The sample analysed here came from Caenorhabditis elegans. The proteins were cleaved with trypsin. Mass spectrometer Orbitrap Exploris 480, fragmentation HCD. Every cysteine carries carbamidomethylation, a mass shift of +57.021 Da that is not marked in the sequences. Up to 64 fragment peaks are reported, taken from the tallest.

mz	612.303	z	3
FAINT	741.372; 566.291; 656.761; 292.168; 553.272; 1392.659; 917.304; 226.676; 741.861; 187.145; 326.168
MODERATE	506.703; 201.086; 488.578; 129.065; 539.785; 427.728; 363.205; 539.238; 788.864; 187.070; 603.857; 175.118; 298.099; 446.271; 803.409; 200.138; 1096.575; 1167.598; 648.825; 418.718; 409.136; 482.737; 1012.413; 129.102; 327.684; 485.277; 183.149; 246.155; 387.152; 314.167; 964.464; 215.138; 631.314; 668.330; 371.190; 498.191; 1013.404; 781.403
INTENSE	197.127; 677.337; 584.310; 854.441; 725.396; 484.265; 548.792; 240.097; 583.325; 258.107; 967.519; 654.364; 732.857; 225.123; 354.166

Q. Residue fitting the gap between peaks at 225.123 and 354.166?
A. Observed difference: 129.043. Matching residue: glutamate (E). Residue mass: 129.043.

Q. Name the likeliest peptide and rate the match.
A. (-17.03)-QIEQGEAELEAAHTVAR
ID confidence: almost certain, 99%

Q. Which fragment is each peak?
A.
175.118  y(1)
187.070  GE internal
197.127  a(2)
201.086  EA internal
225.123  b(2)
240.097  EQ-18 internal
246.155  y(2)
258.107  EQ internal
292.168  y(5)(2+)
314.167  AEL internal
326.168  a(3)
327.684  y(6)(2+)
354.166  b(3)
363.205  y(7)(2+)
371.190  IEQ internal
387.152  GEAE internal
418.718  y(8)-18(2+)
427.728  y(8)(2+)
446.271  y(4)
484.265  y(9)(2+)
539.238  b(5)
539.785  y(10)-18(2+)
548.792  y(10)(2+)
566.291  y(5)-17
583.325  y(5)
584.310  y(11)(2+)
648.825  y(12)(2+)
654.364  y(6)
668.330  y(13)-18(2+)
677.337  y(13)(2+)
725.396  y(7)
732.857  y(14)-17(2+)
741.372  y(14)(2+)
854.441  y(8)
967.519  y(9)
1096.575  y(10)
1167.598  y(11)

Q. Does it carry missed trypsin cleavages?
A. None were missed.

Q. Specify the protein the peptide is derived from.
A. Vitellogenin-6 (vit-6, P18948), residues 360 to 376.

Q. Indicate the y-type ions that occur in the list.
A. y1, y2, y4, y5, y6, y7, y8, y9, y10, y11, y12, y13 and y14.